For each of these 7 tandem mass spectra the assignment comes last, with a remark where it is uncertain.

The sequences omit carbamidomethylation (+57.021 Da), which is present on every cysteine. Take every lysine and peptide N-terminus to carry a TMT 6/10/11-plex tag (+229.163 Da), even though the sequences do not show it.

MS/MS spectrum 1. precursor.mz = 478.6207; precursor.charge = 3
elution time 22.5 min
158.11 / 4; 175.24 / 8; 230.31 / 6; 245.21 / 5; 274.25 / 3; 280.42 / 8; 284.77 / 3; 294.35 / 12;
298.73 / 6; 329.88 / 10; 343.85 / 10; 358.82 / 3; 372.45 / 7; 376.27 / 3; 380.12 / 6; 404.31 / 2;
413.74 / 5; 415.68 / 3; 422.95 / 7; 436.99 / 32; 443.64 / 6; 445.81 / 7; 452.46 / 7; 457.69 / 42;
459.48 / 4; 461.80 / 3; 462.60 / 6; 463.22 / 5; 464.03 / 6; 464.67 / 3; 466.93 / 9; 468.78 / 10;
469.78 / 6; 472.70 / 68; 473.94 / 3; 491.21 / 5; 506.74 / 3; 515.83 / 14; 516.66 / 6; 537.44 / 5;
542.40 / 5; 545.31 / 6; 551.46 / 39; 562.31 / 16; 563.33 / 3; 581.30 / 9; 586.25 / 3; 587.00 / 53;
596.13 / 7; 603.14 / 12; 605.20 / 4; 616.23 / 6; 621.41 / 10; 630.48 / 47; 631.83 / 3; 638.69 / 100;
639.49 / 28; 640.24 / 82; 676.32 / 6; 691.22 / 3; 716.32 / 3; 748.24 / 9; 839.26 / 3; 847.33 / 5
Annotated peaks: y4 at 404.31; y5 at 491.21; y6 at 562.31; y7 at 691.22; y8 at 748.24; y9 at 847.33; b1++ at 294.35; b2++ at 343.85; b4++ at 436.99; b6++ at 515.83; b7++ at 551.46; b8++ at 587.00; b9++ at 630.48; b9-H2O++ at 621.41; y6 iso1 at 563.33
Sequence: KVGEASAASR
Assignment confidence: 99%
Error: -0.1 ppm
Explained intensity: 32%
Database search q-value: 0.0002
Order taken from the database: none

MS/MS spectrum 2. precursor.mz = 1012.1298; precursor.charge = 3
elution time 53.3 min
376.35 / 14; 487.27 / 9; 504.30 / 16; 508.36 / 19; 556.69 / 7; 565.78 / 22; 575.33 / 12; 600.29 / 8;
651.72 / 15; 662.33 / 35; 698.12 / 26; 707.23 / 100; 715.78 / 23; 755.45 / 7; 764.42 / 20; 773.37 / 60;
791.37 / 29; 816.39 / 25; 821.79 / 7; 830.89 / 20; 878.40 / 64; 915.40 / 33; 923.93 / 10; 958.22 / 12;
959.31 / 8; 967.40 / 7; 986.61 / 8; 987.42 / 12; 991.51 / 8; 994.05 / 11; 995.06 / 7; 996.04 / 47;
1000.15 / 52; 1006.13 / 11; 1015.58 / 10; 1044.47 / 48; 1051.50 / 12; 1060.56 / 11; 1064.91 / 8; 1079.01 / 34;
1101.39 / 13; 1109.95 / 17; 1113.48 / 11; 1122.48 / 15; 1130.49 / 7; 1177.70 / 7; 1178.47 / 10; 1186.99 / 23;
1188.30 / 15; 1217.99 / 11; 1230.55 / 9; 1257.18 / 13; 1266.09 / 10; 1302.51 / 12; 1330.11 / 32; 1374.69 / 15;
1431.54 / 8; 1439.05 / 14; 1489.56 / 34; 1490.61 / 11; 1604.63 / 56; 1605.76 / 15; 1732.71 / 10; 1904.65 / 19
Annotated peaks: y1 at 376.35; y2 at 504.30; y3 at 575.33; y4 at 662.33; y5 at 791.37; y6 at 878.40; y7 at 1015.58; y7++ at 508.36; y8 at 1130.49; y8++ at 565.78; y10 at 1302.51; y10++ at 651.72; y11++ at 715.78; y12++ at 773.37; y13++ at 830.89; y15++ at 923.93; y16++ at 967.40; y17++ at 996.04; y18++ at 1060.56; y18+++ at 707.23; y19++ at 1109.95; y21++ at 1217.99; b3 at 600.29; b5 at 816.39; b6 at 915.40; b7 at 1044.47; b11 at 1374.69; b12 at 1489.56; b13 at 1604.63; b14 at 1732.71; b16 at 1904.65; b18++ at 1079.01; b19++ at 1122.48; b20++ at 1186.99; b21++ at 1230.55; b22++ at 1266.09; b23++ at 1330.11; y8-H2O++ at 556.69; y12-H2O++ at 764.42; y13-H2O++ at 821.79; y18-H2O++ at 1051.50; b22-H2O++ at 1257.18; b2 or y2-NH3 at 487.27; y8-NH3 or b19-H2O++ at 1113.48; b20-NH3++ or b20-H2O++ at 1178.47; precursor-H2O+++ at 1006.13; b12 iso1 at 1490.61; b13 iso1 at 1605.76
Sequence: EQLSEVEGSGEDDQGDDHSESAQK
Assignment confidence: 99%
Error: -0.4 ppm
Explained intensity: 83%
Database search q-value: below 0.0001
Order taken from the database: E1-L3, S4-E5, G10-E11, G15-D16

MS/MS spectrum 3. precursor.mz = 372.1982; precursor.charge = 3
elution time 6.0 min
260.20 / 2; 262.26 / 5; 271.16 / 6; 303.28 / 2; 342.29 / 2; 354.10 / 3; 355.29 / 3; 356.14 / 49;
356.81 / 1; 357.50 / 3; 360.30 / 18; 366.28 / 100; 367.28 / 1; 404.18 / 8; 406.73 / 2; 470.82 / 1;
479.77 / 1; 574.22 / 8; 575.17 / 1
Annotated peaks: y3 at 404.18; b4 at 574.22; b5++ at 356.14; b6++ at 406.73; y4-H2O++ at 262.26; precursor-H2O+++ at 366.28; b4 iso1 at 575.17
Sequence: GATDHTQR
Assignment confidence: 98%
Error: -0.2 ppm
Explained intensity: 80%
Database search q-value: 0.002
Order taken from the database: G1-D4, Q7-R8

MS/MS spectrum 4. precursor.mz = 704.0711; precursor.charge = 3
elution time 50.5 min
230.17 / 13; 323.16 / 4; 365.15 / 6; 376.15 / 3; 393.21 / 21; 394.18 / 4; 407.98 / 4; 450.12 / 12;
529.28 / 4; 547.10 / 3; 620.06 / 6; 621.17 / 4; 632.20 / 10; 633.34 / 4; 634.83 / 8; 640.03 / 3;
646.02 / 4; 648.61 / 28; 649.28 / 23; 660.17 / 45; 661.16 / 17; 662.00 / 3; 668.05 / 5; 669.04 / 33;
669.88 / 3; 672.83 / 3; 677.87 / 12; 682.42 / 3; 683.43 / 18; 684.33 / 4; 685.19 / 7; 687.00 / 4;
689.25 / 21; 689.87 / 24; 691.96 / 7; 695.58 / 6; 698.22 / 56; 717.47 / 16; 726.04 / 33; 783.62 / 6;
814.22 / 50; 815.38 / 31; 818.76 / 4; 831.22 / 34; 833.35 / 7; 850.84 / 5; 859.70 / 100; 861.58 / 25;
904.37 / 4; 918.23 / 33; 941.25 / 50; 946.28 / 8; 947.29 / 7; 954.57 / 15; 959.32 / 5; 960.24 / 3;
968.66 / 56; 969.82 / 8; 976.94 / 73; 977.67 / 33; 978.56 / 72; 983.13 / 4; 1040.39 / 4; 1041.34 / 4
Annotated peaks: y14++ at 677.87; y15++ at 726.04; y17++ at 831.22; y18++ at 859.70; b1 at 393.21; b2 at 450.12; b3 at 547.10; b4 at 660.17; b16++ at 861.58; b17++ at 918.23; b18++ at 968.66; a1 at 365.15; a4 at 632.20; y13++ or b11++ at 648.61; y7 or y15-NH3++ at 717.47; y8 or b6 at 814.22; precursor-H2O+++ at 698.22; b1 iso1 at 394.18; b4 iso1 at 661.16
Sequence: YGPLPGPAASRPATVGLTR
Assignment confidence: 99%
Error: +0.8 ppm
Explained intensity: 50%
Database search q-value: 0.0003
Order taken from the database: G6-G16

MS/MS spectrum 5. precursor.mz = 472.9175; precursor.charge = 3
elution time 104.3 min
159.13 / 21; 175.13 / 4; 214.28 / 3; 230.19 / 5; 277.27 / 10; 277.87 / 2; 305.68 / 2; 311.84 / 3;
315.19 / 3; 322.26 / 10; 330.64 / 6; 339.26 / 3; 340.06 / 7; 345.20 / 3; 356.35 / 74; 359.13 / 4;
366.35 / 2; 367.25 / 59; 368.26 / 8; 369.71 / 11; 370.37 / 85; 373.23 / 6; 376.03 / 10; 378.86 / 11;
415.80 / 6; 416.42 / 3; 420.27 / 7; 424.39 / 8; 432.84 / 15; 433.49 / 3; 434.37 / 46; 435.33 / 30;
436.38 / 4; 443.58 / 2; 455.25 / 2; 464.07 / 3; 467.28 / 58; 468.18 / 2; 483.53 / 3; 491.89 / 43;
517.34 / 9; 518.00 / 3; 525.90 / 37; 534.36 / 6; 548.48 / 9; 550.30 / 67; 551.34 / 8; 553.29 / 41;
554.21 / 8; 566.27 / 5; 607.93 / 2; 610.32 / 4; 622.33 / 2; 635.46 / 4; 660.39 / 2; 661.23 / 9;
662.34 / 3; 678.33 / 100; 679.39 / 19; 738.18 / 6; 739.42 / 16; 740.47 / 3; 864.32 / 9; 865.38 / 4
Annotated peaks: y1 at 175.13; y2 at 322.26; y3 at 435.33; y4 at 550.30; y5 at 678.33; y6 at 864.32; y6++ at 432.84; y7++ at 525.90; b1 at 367.25; b2 at 553.29; b2++ at 277.27; b3 at 739.42; b3++ at 370.37; b4++ at 434.37; b5++ at 491.89; b6++ at 548.48; y5-H2O at 660.39; a1 at 339.26; precursor-H2O+++ at 467.28; imm(W) at 159.13; b1 iso1 at 368.26; y3 iso1 at 436.38; y4 iso1 at 551.34; b2 iso1 at 554.21; y5 iso1 at 679.39; b3 iso1 at 740.47; y6 iso1 at 865.38
Sequence: HWWQDLFR
Assignment confidence: 99%
Error: +0.4 ppm
Explained intensity: 75%
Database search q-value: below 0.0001
Order taken from the database: none

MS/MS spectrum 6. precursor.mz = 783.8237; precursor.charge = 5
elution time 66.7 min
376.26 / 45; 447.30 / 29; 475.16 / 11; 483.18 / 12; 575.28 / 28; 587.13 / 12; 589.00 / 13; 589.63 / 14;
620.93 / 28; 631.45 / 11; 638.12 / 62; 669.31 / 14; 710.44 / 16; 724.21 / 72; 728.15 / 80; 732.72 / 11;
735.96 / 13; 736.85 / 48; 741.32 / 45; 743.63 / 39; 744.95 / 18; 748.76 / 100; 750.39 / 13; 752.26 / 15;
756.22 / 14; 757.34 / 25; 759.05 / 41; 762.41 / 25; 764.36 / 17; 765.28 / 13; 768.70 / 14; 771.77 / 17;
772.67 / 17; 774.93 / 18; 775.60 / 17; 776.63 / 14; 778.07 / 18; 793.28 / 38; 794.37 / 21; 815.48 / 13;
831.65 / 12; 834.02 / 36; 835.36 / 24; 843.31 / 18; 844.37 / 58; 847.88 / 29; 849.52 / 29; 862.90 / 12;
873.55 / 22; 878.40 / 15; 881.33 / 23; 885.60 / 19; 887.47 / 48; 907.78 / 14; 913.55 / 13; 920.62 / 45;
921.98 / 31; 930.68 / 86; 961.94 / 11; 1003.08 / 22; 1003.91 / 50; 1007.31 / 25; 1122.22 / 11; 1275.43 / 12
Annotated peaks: y1 at 376.26; y2 at 447.30; y3 at 575.28; y9++ at 631.45; b6 at 844.37; b17++ at 961.94; b18-H2O++ at 1003.08
Sequence: SQPSSQPLQSGQVLPSATPTPAAPPTSQQELQAK
Assignment confidence: 60%
Runners-up: something unlisted (40%)

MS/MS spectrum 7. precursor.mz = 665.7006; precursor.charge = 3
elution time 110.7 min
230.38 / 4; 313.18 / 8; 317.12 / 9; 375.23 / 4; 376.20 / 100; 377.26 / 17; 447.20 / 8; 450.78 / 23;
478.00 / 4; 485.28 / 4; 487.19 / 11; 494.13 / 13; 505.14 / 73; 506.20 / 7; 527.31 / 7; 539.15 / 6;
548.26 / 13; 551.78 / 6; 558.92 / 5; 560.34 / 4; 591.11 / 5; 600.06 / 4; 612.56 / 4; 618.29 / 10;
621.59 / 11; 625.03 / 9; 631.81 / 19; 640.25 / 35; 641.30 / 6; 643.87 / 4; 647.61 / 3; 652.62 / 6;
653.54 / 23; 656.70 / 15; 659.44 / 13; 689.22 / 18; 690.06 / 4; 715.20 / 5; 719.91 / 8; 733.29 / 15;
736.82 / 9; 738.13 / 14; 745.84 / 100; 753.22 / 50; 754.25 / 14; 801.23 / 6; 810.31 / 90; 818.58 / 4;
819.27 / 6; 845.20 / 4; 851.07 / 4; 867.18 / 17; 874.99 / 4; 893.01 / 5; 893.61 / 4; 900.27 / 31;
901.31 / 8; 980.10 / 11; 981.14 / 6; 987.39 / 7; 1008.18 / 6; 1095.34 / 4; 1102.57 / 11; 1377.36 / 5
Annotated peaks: y1 at 376.20; y2 at 505.14; y3 at 618.29; y4 at 733.29; y5++ at 447.20; y6 at 1008.18; y7 at 1095.34; y7++ at 548.26; y8++ at 621.59; b1 at 317.12; b3 at 527.31; b4 at 640.25; b5 at 753.22; b6 at 900.27; b6++ at 450.78; b7 at 987.39; b7++ at 494.13; b8 at 1102.57; b8++ at 551.78; b9++ at 631.81; b10 at 1377.36; b10++ at 689.22; b11++ at 745.84; b12++ at 810.31; y2-H2O at 487.19; y4-H2O at 715.20; y7-H2O++ at 539.15; b7-H2O++ at 485.28; b11-H2O++ at 736.82; b12-H2O++ at 801.23; y1 iso1 at 377.26; y2 iso1 at 506.20; b4 iso1 at 641.30; b5 iso1 at 754.25; b6 iso1 at 901.31
Sequence: SPLIIFSDCDLEK
Assignment confidence: 99%
Error: -0.0 ppm
Explained intensity: 79%
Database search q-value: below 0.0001
Order taken from the database: P2-L3

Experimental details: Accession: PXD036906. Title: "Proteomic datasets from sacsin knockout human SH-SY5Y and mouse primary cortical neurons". The sample comes from Mus musculus. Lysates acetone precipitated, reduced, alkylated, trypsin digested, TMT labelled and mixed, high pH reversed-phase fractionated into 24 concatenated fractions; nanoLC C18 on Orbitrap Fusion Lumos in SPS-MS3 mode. Protease for the digest: trypsin. Fragmentation technique: CID. Low-resolution MS/MS; allow 0.5 m/z on fragment masses.